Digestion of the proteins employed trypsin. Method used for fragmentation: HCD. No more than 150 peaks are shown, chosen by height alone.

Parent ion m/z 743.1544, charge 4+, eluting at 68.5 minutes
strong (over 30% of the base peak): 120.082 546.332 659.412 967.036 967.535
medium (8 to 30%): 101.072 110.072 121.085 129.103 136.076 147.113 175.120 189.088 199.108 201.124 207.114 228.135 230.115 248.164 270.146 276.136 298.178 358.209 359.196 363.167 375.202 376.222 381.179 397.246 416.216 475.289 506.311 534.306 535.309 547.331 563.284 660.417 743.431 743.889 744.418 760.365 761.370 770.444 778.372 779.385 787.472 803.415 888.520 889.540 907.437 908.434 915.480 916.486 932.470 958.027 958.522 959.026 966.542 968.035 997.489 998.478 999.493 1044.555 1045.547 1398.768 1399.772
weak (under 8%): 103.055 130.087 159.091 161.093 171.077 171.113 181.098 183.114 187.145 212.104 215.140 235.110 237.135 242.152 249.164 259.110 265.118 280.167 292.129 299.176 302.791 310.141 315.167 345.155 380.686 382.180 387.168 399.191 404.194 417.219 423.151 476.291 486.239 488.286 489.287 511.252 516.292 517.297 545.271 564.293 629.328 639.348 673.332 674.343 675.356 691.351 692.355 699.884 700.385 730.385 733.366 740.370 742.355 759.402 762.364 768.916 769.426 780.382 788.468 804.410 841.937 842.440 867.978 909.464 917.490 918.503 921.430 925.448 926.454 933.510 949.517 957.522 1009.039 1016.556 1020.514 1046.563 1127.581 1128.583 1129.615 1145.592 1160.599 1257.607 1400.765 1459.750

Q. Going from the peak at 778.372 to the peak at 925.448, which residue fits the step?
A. Subtraction gives 147.076, which matches the residue mass of phenylalanine (F) (147.068).

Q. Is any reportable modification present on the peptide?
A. No, nothing to report.

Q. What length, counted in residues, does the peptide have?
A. The peptide has 27 residues.

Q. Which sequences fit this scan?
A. TSVQFQSFLPTVVHPGDLQTQLAVQTK
Estimated confidence: 0.99

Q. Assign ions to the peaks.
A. [(101.07, "imm Q"), (110.07, "imm H"), (120.08, "imm F"), (121.09, "imm F isotope"), (129.10, "y1-H2O"), (130.09, "y1-NH3"), (147.11, "y1"), (161.09, "a2"), (171.08, "b2-H2O"), (171.11, "AV internal"), (181.10, "PT-H2O internal"), (183.11, "TV-H2O internal"), (189.09, "b2"), (199.11, "PT internal"), (201.12, "TV internal"), (207.11, "SF-CO internal"), (212.10, "QT-H2O internal"), (228.14, "VQ internal"), (230.12, "QT internal"), (235.11, "SF internal"), (237.14, "VH internal"), (242.15, "LQ internal"), (248.16, "y2"), (270.15, "b3-H2O"), (276.14, "QF internal"), (280.17, "PTV-H2O internal"), (298.18, "PTV internal"), (299.18, "AVQ internal"), (315.17, "SVQ internal"), (345.16, "FQS-H2O internal"), (358.21, "y3-H2O"), (359.20, "y3-NH3"), (363.17, "FQS internal"), (375.20, "VQF internal"), (376.22, "y3"), (397.25, "PTVV internal"), (399.19, "b4-NH3"), (404.19, "QFQ internal"), (416.22, "b4"), (475.29, "y4"), (476.29, "y4 isotope"), (511.25, "PGDLQ internal"), (534.31, "PTVVH internal"), (535.31, "PTVVH internal isotope"), (545.27, "b5-H2O"), (546.33, "y5"), (547.33, "y5 isotope"), (563.28, "b5"), (659.41, "y6"), (660.42, "y6 isotope"), (673.33, "b6-H2O"), (691.35, "b6"), (692.36, "b6 isotope"), (699.88, "y13++"), (700.39, "y13++ isotope"), (759.40, "y14-H2O++"), (760.37, "b7-H2O"), (761.37, "b7-H2O isotope"), (770.44, "y7-NH3"), (778.37, "b7"), (787.47, "y7"), (788.47, "y7 isotope"), (888.52, "y8"), (907.44, "b8-H2O"), (908.43, "b8-H2O isotope"), (925.45, "b8"), (957.52, "y18-H2O++"), (958.03, "y18-NH3++"), (958.52, "y18-NH3++ isotope"), (959.03, "y18-NH3++ 2nd isotope"), (966.54, "y18++"), (967.04, "y18++ isotope"), (967.54, "y18++ 2nd isotope"), (968.04, "y18++ 3rd isotope"), (1020.51, "b9-H2O"), (1398.77, "y13"), (1399.77, "y13 isotope"), (1400.77, "y13 2nd isotope")]

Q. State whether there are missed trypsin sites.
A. Zero missed sites.

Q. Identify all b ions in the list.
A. b2, b4, b5, b6, b7 and b8.

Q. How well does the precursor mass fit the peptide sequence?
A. The calculated m/z is 743.1487, so the error is +7.6 ppm.

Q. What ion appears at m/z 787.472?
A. m/z 787.472 represents y7, namely the last 7 residues (QLAVQTK), charge 1+.